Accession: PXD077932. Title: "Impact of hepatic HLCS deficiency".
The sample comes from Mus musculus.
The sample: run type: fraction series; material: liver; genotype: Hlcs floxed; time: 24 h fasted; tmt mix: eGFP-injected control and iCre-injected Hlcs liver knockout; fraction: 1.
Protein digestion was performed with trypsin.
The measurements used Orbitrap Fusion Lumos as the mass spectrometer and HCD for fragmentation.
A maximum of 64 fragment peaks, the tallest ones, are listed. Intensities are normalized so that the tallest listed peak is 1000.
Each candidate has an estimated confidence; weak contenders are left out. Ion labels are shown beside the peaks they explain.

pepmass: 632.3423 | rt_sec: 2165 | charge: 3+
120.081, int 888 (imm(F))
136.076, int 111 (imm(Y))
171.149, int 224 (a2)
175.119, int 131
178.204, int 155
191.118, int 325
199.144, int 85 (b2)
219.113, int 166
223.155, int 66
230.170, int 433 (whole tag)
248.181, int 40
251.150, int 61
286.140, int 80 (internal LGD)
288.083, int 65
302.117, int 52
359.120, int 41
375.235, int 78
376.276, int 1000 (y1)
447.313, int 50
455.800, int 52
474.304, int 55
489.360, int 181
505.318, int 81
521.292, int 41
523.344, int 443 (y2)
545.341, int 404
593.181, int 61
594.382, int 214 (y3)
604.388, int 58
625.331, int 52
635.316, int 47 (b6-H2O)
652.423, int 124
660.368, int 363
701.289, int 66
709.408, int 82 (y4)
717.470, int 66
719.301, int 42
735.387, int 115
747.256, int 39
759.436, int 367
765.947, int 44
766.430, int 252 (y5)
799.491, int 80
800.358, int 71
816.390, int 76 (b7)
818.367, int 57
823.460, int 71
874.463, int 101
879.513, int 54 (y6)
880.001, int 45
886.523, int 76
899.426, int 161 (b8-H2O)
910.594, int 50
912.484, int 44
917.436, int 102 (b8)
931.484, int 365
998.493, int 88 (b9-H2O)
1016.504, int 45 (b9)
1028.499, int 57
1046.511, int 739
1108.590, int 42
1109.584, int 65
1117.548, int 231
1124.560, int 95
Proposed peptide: VVETSHYTVLGDAFK(tmt)
Confidence in the match: 99%
Molecular formula: C84[13C]4H136N19[15N]O26
Mass error: +0.6 ppm
Taxon: Mus musculus
Measured neutral mass: 1894.005 Da